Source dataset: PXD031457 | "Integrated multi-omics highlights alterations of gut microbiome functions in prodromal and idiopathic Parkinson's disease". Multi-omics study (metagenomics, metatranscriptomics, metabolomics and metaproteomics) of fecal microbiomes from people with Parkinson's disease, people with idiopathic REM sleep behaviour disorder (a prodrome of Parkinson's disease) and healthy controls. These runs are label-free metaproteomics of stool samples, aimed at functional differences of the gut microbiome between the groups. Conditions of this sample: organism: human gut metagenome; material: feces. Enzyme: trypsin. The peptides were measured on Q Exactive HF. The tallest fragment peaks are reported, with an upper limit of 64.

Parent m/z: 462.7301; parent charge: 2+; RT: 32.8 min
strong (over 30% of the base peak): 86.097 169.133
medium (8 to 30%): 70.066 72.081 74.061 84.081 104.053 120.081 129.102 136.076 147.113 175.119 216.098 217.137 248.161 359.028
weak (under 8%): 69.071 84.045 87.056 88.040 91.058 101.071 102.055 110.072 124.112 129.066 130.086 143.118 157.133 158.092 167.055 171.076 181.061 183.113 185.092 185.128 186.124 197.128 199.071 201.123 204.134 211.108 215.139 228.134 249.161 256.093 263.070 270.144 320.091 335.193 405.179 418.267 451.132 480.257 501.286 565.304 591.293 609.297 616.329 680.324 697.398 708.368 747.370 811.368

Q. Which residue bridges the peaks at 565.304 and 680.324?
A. That is a gap of 115.020, so it matches aspartate (D) (residue mass 115.027).

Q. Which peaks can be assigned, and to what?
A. [(74.061, "imm(T)"), (84.081, "imm(K-NH3)"), (86.097, "imm(L/I)"), (88.040, "imm(D)"), (104.053, "imm(M)"), (129.102, "y1-H2O"), (130.086, "y1-NH3"), (147.113, "y1"), (201.123, "y4-NH3++"), (217.137, "a2"), (248.161, "y2"), (320.091, "int. DM(ox)G"), (418.267, "y4"), (451.132, "int. MDM(ox)G"), (565.304, "y5"), (616.329, "y6-CH4SO"), (680.324, "y6"), (747.370, "y7-CH4SO"), (811.368, "y7")]

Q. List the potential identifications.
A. IMDM(ox)GITK
ID confidence: very high, 99%
Close rivals: none

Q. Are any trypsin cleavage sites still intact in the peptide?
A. None present.

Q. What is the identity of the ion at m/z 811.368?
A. The identity of the m/z 811.368 peak is y7: the last 7 residues (MDMGITK), charge 1+.